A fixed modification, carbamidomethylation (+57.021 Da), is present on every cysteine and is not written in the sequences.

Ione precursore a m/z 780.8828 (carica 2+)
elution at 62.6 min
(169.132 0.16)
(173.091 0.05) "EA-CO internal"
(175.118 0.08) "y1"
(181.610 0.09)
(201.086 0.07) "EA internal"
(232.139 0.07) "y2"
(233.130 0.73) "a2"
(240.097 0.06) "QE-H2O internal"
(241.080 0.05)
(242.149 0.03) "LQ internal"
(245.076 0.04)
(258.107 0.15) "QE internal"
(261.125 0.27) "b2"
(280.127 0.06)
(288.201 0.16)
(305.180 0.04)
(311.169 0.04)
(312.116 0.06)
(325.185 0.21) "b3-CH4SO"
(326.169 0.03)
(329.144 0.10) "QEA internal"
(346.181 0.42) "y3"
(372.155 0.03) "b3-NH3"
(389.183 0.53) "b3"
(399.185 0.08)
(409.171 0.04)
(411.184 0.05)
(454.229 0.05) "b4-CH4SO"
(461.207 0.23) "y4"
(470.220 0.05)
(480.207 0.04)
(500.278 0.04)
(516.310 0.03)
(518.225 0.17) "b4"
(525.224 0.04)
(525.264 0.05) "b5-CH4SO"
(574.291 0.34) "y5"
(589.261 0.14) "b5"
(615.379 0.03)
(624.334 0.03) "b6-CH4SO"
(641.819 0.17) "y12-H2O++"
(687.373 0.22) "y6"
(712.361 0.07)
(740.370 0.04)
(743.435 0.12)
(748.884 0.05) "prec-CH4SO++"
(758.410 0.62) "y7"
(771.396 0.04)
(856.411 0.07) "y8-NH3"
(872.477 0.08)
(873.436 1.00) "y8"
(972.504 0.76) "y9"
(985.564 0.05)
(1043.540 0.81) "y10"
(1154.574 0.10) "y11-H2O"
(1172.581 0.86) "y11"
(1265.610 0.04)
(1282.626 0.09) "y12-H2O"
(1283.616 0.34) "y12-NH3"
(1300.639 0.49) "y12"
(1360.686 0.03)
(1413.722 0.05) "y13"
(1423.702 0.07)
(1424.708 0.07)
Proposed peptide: M(ox)LQEAVDALLDNGR (confidence 0.99)
Theoretical neutral mass: 1559.7614 Da
Precursor error: -6.6 ppm
Share of listed intensity explained: 85%
Backbone bonds with an ion: 13 of 13
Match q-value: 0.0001
Order taken from the database: none

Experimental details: Digest: trypsin. The instrument in this experiment was Orbitrap Fusion Lumos; ions were fragmented by HCD.